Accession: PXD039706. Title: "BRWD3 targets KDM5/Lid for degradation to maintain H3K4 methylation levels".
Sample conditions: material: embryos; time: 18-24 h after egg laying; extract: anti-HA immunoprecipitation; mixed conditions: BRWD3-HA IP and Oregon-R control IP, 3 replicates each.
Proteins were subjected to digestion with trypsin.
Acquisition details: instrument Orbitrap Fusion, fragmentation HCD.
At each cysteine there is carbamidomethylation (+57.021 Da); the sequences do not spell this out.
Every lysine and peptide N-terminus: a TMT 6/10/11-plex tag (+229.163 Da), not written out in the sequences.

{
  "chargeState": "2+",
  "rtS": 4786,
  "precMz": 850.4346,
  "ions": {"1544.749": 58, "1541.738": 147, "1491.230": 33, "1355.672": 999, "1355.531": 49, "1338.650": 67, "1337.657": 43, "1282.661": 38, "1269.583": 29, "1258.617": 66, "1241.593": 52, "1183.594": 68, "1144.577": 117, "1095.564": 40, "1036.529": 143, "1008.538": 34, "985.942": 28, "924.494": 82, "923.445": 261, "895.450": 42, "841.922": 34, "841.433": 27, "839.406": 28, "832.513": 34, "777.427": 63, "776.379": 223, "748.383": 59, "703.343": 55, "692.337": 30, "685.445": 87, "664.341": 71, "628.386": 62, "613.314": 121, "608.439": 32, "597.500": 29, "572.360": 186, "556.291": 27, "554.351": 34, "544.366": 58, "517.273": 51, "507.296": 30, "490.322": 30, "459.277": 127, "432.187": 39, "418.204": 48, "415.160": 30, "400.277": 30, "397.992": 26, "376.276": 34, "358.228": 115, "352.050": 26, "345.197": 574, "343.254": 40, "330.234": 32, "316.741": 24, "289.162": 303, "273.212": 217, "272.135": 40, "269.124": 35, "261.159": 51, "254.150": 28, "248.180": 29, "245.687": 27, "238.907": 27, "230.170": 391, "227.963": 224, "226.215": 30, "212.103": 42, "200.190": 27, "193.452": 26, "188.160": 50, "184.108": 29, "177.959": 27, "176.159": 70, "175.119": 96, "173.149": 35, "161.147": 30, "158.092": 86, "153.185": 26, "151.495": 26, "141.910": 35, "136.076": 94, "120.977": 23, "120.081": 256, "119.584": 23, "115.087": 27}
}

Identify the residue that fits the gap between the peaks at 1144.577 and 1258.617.
Gap 114.040: asparagine (N), residue mass 114.043.

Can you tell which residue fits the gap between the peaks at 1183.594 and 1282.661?
The difference is 99.067, which corresponds to valine (V), residue mass 99.068.

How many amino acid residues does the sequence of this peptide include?
Peptide length = 13 residues.

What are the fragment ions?
- 175.119: y1
- 289.162: y3
- 418.204: y4
- 517.273: y5
- 664.341: y6
- 777.427: y7
- 924.494: y8
- 1144.577: y10
- 1258.617: y11
- 1355.672: y12
- 345.197: b1
- 556.291: b3
- 613.314: b4
- 776.379: b5
- 923.445: b6
- 1036.529: b7
- 1183.594: b8
- 1282.661: b9
- 158.092: y1-NH3
- 272.135: y3-NH3
- 1241.593: y11-NH3
- 1337.657: y12-H2O
- 1338.650: y12-NH3
- 748.383: a5
- 895.450: a6
- 1008.538: a7
- 841.433: precursor-H2O^2
- 841.922: precursor-NH3^2
- 184.108: int PN-CO
- 212.103: int PN
- 261.159: int FL
- 269.124: int PNG
- 432.187: int PNGY
- 507.296: int FLFV
- 692.337: int PNGYFL
- 120.081: immonium F
- 136.076: immonium Y
- 230.170: cleaved tag

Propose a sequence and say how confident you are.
{"DPNGYFLFVEGGR": "confident"}

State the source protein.
alkaline phosphatase (Alp1, M9PD70), residues 333 to 345.

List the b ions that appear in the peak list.
b1, b3, b4, b5, b6, b7, b8 and b9.

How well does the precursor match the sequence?
Compared with the calculated m/z (850.4357), the error amounts to -1.3 ppm.